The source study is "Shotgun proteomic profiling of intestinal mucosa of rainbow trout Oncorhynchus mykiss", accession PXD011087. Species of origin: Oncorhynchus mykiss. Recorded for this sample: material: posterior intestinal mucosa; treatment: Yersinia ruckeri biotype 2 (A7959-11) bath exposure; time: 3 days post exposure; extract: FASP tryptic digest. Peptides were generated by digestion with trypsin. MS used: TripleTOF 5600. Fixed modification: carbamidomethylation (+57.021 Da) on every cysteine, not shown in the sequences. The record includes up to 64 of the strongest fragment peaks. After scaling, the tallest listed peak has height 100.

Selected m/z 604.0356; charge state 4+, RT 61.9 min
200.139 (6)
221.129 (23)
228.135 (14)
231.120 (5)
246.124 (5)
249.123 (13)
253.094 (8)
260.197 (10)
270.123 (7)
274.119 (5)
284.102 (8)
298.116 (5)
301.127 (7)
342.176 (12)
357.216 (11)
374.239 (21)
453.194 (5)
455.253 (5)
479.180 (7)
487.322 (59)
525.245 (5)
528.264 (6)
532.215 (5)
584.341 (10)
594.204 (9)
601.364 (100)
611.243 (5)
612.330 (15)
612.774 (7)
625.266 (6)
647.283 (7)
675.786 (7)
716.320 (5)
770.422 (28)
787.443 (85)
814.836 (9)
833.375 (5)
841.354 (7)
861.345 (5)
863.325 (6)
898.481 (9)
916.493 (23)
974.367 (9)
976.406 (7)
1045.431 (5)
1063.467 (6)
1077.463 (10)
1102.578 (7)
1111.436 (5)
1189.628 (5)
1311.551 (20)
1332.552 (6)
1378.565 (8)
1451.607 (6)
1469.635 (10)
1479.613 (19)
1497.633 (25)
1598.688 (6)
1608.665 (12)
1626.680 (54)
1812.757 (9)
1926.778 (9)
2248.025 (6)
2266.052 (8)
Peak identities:
| m/z | ion |
|---|---|
| 200.139 | internal NL-28 |
| 221.129 | a2 |
| 228.135 | internal NL |
| 246.124 | internal SW-28 |
| 249.123 | b2 |
| 253.094 | internal HD |
| 260.197 | y2 |
| 274.119 | internal SW |
| 301.127 | internal WN |
| 342.176 | internal NLN |
| 357.216 | y3-17 |
| 374.239 | y3 |
| 479.180 | b4 |
| 487.322 | y4 |
| 584.341 | y5-17 |
| 594.204 | b5 |
| 601.364 | y5 |
| 612.774 | b10(2+) |
| 647.283 | b11-18(2+) |
| 770.422 | y6-17 |
| 787.443 | y6 |
| 841.354 | b7-18 |
| 898.481 | y7-18 |
| 916.493 | y7 |
| 974.367 | b8 |
| 1077.463 | b17(2+) |
| 1102.578 | y8 |
| 1111.436 | b9 |
| 1311.551 | b11 |
| 1469.635 | a12 |
| 1479.613 | b12-18 |
| 1497.633 | b12 |
| 1598.688 | a13 |
| 1608.665 | b13-18 |
| 1626.680 | b13 |
| 1812.757 | b14 |
| 1926.778 | b15 |
| 2248.025 | y18-18 |
| 2266.052 | y18 |
Possible sequences:
  FTDDDKHDHLSWEWNLNIK: 99%
Chemical formula: C109H153N29O34
Monoisotopic mass: 2412.1135 Da
Precursor error: -0.1 ppm
Share of listed intensity explained: 82%
Bond coverage: 14 of 18
Measured neutral mass: 2412.113 Da
Order taken from the database: K6-D8, I18-K19